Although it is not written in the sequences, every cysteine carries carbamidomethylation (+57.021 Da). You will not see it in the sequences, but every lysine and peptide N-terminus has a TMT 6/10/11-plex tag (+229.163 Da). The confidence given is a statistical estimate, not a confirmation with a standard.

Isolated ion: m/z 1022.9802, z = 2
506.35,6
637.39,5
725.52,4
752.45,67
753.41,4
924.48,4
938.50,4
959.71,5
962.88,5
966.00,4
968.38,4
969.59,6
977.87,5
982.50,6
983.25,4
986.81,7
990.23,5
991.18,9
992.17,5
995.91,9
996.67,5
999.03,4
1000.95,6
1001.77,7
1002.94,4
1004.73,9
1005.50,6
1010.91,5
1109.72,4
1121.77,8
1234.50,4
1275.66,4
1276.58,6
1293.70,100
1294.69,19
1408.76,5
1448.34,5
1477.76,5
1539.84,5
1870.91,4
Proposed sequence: FEMDPSGQLNEYTER
ID confidence: firm, 99%
Competing matches: none in contention
Modifications: only the fixed ones
Formula: C85[13C]4H134N21[15N]O31S
Calculated mass: 2043.9411 Da
Error: +2.3 ppm
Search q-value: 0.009
Taxon: Mus musculus
Measured neutral mass: 2043.946 Da
Specificity: one end was not made by the enzyme
Fragment matches: 506.35 -> b(2), 637.39 -> b(3), 752.45 -> b(4), 753.41 -> b(4) iso1, 924.48 -> y(7), 1109.72 -> y(9), 1121.77 -> b(8), 1275.66 -> y(11)-H2O, 1276.58 -> y(11)-NH3, 1293.70 -> y(11), 1294.69 -> y(11) iso1, 1408.76 -> y(12), 1477.76 -> b(11), 1539.84 -> y(13), 1870.91 -> b(14)

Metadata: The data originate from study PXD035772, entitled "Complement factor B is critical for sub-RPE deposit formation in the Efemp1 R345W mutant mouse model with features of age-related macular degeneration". Source organism: Mus musculus. Protein digestion was performed with trypsin. Spectra from Orbitrap Fusion Lumos, fragmentation method CID. The fragment scans are low resolution (about ±0.5 m/z).